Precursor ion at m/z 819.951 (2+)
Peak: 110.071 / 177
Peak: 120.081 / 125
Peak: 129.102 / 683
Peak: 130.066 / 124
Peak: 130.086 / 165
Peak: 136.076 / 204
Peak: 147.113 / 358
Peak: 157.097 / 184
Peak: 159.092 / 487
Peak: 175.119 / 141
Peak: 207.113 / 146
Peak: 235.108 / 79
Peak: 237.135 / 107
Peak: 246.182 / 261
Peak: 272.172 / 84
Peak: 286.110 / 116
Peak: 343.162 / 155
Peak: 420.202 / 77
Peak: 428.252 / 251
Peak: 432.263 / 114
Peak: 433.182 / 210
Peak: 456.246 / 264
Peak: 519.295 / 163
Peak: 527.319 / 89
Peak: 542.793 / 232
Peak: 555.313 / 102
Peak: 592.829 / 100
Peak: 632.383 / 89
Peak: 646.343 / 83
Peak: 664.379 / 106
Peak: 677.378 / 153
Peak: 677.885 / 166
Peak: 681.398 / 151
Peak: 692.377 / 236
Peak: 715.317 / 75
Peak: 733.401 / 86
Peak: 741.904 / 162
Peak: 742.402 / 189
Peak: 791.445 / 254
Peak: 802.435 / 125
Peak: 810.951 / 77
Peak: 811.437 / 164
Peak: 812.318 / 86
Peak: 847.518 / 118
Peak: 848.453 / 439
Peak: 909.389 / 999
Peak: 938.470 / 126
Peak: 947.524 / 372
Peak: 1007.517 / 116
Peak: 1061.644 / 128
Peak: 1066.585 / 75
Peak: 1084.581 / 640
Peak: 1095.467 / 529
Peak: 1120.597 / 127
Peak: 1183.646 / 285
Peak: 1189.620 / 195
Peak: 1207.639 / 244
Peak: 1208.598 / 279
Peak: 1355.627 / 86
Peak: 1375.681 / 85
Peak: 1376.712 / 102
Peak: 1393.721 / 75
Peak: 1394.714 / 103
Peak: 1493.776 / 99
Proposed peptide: GVEGLVHVSELSWVK
Assignment confidence: 99%
Modified residues: none; Chemical formula: C75H119N19O22; Monoisotopic mass: 1637.8777 Da; Explained intensity: 65%; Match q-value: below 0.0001; Protein: 30S ribosomal protein S1 (Amuc_0247, B2UME1); Residues: 293-307; Order not fixed by the main ion series: G1-V2, S9-E10
Marked peaks: 147.113 = y1 +K, 246.182 = y2 +V, 432.263 = y3 +W, 519.295 = y4 +S, 632.383 = y5 +L, 848.453 = y7 +SE, 947.524 = y8 +V, 1084.581 = y9 +H, 542.793 = y9^2, 1183.646 = y10 +V, 677.378 = y12^2 +GL, 741.904 = y13^2 +E, 157.097 = b2 +GV, 343.162 = b4 +EG, 456.246 = b5 +L, 555.313 = b6 +V, 692.377 = b7 +H, 791.445 = b8 +V, 1007.517 = b10 +SE, 1120.597 = b11 +L, 1207.639 = b12 +S, 1393.721 = b13 +W, 130.086 = y1-NH3, 1066.585 = y9-H2O, 733.401 = y13-NH3^2, 1189.620 = b12-H2O, 1375.681 = b13-H2O, 129.102 = a2, 428.252 = a5, 527.319 = a6, 664.379 = a7, 810.951 = precursor-H2O^2, 811.437 = precursor-NH3^2, 237.135 = int. VH, 110.071 = immonium H, 159.092 = immonium W, 677.885 = y12^2 13C, 742.402 = y13^2 13C, 1394.714 = b13 13C
Probable second peptide in the scan: NGNFIWPGYGDNMR (2+), giving 175.119 = y1, 420.202 = y3, 433.182 = b4, 909.389 = y8, 1095.467 = y9, 1355.627 = y11

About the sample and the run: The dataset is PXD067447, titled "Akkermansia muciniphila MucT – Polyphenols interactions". Taxonomy: Akkermansia muciniphila ATCC BAA-835. The sample: strain: MucT (ATCC BAA-835); material: cells; medium: basal medium; treatment: vehicle control; time: 12 h. Digestion was done with trypsin. Instrument used: Orbitrap Exploris 480. Fragmentation used: HCD.